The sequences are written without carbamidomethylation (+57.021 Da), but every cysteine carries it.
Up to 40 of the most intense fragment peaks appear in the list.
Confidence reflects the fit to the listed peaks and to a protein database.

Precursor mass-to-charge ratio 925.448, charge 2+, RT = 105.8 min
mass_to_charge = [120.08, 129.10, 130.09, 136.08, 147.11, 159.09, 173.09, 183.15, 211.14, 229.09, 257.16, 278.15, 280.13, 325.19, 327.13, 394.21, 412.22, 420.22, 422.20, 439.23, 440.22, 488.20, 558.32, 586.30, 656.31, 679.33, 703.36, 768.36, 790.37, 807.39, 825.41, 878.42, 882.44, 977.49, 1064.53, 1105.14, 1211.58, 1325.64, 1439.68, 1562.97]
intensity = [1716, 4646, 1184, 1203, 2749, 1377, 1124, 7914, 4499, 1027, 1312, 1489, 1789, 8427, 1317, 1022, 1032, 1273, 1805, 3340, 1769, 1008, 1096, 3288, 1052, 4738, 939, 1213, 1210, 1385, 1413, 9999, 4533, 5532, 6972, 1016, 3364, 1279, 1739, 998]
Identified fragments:
ion	m/z
y1	147.11
y2	278.15
y5	679.33
y6	807.39
y7	878.42
y8	977.49
y9	1064.53
y10	1211.58
y11	1325.64
y12	1439.68
y14^2+	825.41
y1-H2O	129.10
y1-NH3	130.09
y6-NH3	790.37
b3-H2O	280.13
b7-H2O	768.36
a2	173.09
int. PL-CO	183.15
int. PL	211.14
int. NN	229.09
int. PLN	325.19
int. PLNN	439.23
int. PLNNF	586.30
Imm-F	120.08
Putative peptide: EAPLNNFSVAQCQLMK - 0.99
Calculated monoisotopic mass: 1848.8862 Da | Bond coverage: 11 of 15 | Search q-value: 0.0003 | From protein: RAC-alpha serine/threonine-protein kinase (AKT1, P31749) | Residues: 49-64 | Protein's organism: Homo sapiens | Measured neutral mass: 1848.881 Da | Residues whose order the peaks leave open: E1-A2, P3-L4, C12-L14

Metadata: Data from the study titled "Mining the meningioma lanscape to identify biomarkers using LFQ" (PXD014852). The sample was obtained from Homo sapiens. Snap-frozen tissue washed in PBS, lysed in 8 M urea with sonication, trypsin digested, C18 cleanup; 1 µg peptides on nano-LC Q Exactive, 240 min gradient, label-free DDA. Peptides were generated by digestion with trypsin. The fragmentation method was HCD, and the measurements were made on Q Exactive.